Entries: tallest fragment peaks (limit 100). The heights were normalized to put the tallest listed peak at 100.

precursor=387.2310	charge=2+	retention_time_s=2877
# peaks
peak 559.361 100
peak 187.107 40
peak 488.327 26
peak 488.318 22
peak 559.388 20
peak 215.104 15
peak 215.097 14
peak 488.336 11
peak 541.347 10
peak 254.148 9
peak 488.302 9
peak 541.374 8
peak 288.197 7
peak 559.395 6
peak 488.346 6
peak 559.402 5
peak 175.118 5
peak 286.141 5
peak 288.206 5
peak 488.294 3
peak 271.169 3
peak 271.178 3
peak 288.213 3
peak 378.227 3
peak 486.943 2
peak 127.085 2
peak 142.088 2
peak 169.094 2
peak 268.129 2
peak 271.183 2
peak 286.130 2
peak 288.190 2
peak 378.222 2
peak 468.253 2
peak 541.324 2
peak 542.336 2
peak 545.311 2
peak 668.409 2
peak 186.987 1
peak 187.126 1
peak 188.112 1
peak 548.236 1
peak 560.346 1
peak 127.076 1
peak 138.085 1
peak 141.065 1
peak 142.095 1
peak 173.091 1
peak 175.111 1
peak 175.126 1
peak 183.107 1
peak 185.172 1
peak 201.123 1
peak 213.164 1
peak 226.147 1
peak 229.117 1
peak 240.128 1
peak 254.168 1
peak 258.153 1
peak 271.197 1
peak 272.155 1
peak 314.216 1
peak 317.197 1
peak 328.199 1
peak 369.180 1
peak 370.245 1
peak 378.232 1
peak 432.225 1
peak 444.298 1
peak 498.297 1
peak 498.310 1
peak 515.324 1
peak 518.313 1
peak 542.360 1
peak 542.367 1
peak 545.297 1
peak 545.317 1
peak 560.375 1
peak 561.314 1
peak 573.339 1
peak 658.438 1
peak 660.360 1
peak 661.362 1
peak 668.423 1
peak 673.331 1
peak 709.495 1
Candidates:
1. DVATVIR (likely)
Peak annotations:
internal-AT	173.091
y1	175.118
a2	187.107
a2 iso1	188.112
internal-TV	201.123
b2	215.104
b3-H2O	268.129
y2-NH3	271.178
b3	286.141
y2	288.206
b4-H2O	369.180
y3-NH3	370.245
p-H2O^2+	378.222
b5-H2O	468.253
y4	488.318
y5-H2O	541.347
y5-NH3	542.336
y5	559.361
y6	658.438

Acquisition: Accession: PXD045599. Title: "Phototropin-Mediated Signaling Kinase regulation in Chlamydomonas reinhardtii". Organism of origin: Chlamydomonas reinhardtii. For digestion, trypsin was used. MS used: TripleTOF 5600.